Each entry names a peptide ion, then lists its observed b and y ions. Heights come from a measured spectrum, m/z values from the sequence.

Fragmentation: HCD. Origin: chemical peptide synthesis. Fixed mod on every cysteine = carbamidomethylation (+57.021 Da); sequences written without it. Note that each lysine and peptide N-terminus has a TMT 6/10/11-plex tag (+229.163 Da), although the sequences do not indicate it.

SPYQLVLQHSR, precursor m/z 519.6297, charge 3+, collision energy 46
980.564 0.02 y8
852.505 0.09 y7
818.461 0.10 b5
739.421 0.17 y6
705.377 0.60 b4
640.353 0.36 y5
577.318 0.67 b3
527.268 0.21 y4
414.255 0.09 b2
399.210 0.18 y3
317.202 1.00 b1
262.151 0.16 y2
200.109 0.03 y3++
175.119 0.29 y1

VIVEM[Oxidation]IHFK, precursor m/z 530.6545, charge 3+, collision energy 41
930.553 0.03 b6
817.469 0.13 b5
773.487 0.04 y4
670.434 0.63 b4
660.403 0.31 y3
541.391 0.34 b3
534.310 0.01 b7++
523.344 1.00 y2
442.323 0.37 b2
387.247 0.02 y4++
376.276 0.48 y1
330.705 0.34 y3++
329.239 0.21 b1

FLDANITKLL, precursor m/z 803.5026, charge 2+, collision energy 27
1229.767 0.13 y9
1116.683 0.16 y8
1004.561 0.06 b7
1001.656 0.55 y7
930.619 0.10 y6
903.514 0.14 b6
816.576 0.06 y5
790.430 0.10 b5
737.955 1.00 b9++
703.492 0.18 y4
681.413 0.61 b8++
676.387 0.12 b4
605.350 0.95 b3
602.444 0.08 y3
490.323 0.22 b2
377.239 0.31 b1

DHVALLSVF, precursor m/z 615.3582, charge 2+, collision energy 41
965.562 0.01 b7
878.530 0.03 b6
765.446 0.26 b5
652.362 0.77 b4
581.324 0.38 b3
482.256 1.00 b2
383.226 0.14 b5++
345.197 0.10 b1
326.684 0.99 b4++
265.155 0.03 y2
166.086 0.07 y1

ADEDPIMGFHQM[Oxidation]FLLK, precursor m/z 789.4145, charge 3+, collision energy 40
1205.571 0.07 b9
1058.503 0.15 b8
1001.481 0.07 b7
896.548 0.02 y5
870.441 0.23 b6
757.357 0.17 b5
749.512 0.15 y4
735.848 0.03 b11++
671.819 0.03 b10++
660.304 1.00 b4
602.444 0.15 y3
581.336 0.01 y7++
545.277 0.13 b3
489.360 0.30 y2
416.234 0.25 b2
376.276 0.47 y1
301.207 0.08 b1

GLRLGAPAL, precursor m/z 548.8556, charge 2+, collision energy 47
894.572 0.02 b7
797.519 0.11 b6
726.482 0.22 b5
697.436 0.09 y7
669.461 0.04 b4
556.377 0.11 b3
483.308 0.07 b8++
447.790 0.28 b7++
400.276 0.72 b2
371.229 0.07 y4
363.745 0.39 b5++
335.234 0.04 b4++
300.192 1.00 y3
287.192 0.50 b1
203.139 0.41 y2
132.102 0.22 y1

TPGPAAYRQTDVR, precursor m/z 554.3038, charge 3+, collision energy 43
887.482 0.02 b7
743.896 0.02 b12++
724.419 0.09 b6
694.362 0.24 b11++
665.847 0.20 y12++
653.382 0.12 b5
636.849 0.02 b10++
618.321 0.10 y5
617.320 0.04 y11++
588.810 0.03 y10++
586.325 0.01 b9++
540.283 0.03 y9++
522.295 0.05 b8++
490.262 0.06 y4
485.292 0.47 b3
469.246 0.01 y7++
389.214 0.04 y3
387.714 0.01 y6++
331.218 0.36 b1
274.187 1.00 y2
195.111 0.01 y3++
175.119 0.62 y1

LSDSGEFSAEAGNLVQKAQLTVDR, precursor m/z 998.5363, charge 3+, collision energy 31
1706.844 0.05 b15
1494.691 0.09 b13
1410.245 0.88 b23++
1386.827 0.10 y10
1380.648 0.05 b12
1326.177 0.44 y23++
1323.627 0.09 b11
1303.197 0.10 b21++
1287.758 0.22 y9
1282.661 0.09 y22++
1225.148 1.00 y21++
1196.131 0.22 b19++
1181.632 0.10 y20++
1159.700 0.08 y8
1132.102 0.18 b18++
1123.547 0.13 b9
1096.584 0.22 b17++
1088.600 0.19 y18++
1052.510 0.11 b8
1015.066 0.14 y17++
971.550 0.07 y16++
965.478 0.17 b7
936.031 0.09 y15++
871.510 0.46 y14++
835.991 0.17 y13++
818.409 0.22 b6
807.480 0.04 y12++
802.442 0.17 y7
750.459 0.13 y11++
731.405 0.10 y6
693.917 0.11 y10++
689.367 0.04 b5
644.383 0.08 y9++
632.345 0.05 b4
603.346 0.09 y5
580.353 0.04 y8++
545.313 0.65 b3
490.262 0.11 y4
430.286 0.08 b2
389.214 0.06 y3
343.254 0.22 b1
290.146 0.05 y2
175.119 0.61 y1

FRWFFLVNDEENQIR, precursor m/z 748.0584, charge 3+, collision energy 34
1116.528 0.22 y9
1017.460 0.44 y8
977.986 0.11 b13++
913.957 0.11 b12++
903.417 0.22 y7
856.935 0.22 b11++
792.414 0.33 b10++
788.390 0.56 y6
727.893 1.00 b9++
670.379 0.33 b8++
659.347 0.33 y5
613.358 0.67 b7++
563.824 1.00 b6++
530.305 0.44 y4
507.282 0.67 b5++
433.747 0.22 b4++
288.203 0.11 y2
267.173 0.22 b2++
175.119 0.56 y1

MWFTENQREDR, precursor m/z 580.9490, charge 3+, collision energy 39
1194.550 0.01 y9
1038.492 0.02 b6
924.449 0.07 b5
795.406 0.15 b4
783.864 0.21 b10++
726.351 0.06 b9++
694.358 0.30 b3
690.818 0.17 y10++
661.829 0.07 b8++
597.779 0.10 y9++
547.290 0.52 b2
524.244 0.04 y8++
473.720 0.02 y7++
419.188 0.15 y3
409.199 0.28 y6++
361.211 0.55 b1
352.178 0.05 y5++
290.146 0.46 y2
288.148 0.02 y4++
175.119 1.00 y1

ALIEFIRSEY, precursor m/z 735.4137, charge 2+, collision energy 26
1169.620 0.33 y9
1056.536 0.26 y8
943.452 0.25 y7
916.570 0.17 b6
814.409 0.35 y6
803.486 0.26 b5
667.341 0.04 y5
656.418 0.39 b4
644.877 1.00 b9++
580.355 0.10 b8++
554.257 0.03 y4
536.839 0.27 b7++
527.375 0.18 b3
414.291 0.23 b2
301.207 0.22 b1
182.081 0.04 y1